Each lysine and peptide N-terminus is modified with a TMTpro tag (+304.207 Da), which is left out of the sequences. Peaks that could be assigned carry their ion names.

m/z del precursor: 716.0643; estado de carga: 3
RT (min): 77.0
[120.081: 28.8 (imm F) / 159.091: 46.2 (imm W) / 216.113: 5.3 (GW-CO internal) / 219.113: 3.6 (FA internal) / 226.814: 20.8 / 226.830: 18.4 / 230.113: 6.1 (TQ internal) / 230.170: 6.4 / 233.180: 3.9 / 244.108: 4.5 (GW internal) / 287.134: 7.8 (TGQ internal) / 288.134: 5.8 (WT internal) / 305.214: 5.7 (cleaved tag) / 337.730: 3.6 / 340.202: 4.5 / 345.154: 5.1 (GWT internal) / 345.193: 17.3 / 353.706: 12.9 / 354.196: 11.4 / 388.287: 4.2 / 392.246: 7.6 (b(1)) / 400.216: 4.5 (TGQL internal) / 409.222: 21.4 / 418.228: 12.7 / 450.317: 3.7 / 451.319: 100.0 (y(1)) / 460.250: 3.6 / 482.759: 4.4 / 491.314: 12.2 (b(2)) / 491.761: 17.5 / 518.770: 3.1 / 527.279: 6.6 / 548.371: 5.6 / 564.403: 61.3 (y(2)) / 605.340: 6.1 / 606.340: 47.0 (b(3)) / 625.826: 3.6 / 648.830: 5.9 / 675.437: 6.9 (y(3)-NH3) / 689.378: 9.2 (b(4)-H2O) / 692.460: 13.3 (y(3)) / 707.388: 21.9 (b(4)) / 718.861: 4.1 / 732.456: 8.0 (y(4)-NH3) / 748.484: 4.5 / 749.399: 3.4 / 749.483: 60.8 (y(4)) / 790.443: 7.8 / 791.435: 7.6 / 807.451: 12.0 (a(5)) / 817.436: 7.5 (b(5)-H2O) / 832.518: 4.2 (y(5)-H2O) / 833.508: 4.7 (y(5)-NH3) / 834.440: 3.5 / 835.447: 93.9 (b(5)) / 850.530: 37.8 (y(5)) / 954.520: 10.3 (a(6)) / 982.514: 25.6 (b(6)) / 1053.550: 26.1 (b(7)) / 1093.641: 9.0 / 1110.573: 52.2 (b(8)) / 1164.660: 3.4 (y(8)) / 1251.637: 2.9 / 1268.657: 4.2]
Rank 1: SVDTQFAGWTGQLK
P(correct): 0.99
Precursor mass error: -0.2 ppm; Explained intensity: 75%; Backbone bonds with an ion: 13 of 13; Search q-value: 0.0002; Protein match: Putative lipoprotein (Bd0296, Q6MR05)

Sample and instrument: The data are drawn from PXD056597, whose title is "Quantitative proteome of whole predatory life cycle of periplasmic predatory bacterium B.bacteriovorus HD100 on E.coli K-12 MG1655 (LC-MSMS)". The biological source of the sample is Bdellovibrio bacteriovorus HD100. Proteolysis: trypsin. MS used: Orbitrap Fusion Lumos.